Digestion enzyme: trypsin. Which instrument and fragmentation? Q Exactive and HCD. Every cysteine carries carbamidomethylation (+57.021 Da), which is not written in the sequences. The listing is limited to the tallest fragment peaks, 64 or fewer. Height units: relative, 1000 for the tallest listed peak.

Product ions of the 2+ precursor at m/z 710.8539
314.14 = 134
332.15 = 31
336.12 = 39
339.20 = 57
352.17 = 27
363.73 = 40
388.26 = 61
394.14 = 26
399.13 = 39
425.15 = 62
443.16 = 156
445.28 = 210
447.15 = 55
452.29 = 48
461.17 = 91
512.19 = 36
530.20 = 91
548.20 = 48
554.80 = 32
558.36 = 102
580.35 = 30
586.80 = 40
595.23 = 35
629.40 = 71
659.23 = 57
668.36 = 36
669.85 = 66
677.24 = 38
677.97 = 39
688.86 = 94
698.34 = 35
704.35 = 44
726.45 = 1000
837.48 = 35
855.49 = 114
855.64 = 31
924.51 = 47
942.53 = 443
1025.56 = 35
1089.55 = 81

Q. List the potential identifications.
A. ETTM[+15.9949]SEPALGIGAK, 0.99

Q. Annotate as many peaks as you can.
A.
388.26,y4
445.28,y5
558.36,y6
629.40,y7
726.45,y8
363.73,y8++
855.49,y9
942.53,y10
1089.55,y11
332.15,b3
837.48,y9-H2O
924.51,y10-H2O
1025.56,y11-CH4SO
586.80,y12-H2O++
314.14,b3-H2O
461.17,b4-H2O
548.20,b5-H2O
677.24,b6-H2O
336.12,int TM[+15.9949]S
339.20,int PALG
452.29,int PALGI

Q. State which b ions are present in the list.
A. b3.

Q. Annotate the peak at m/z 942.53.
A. The ion y10 accounts for m/z 942.53: the last 10 residues (SEPALGIGAK), charge 1+.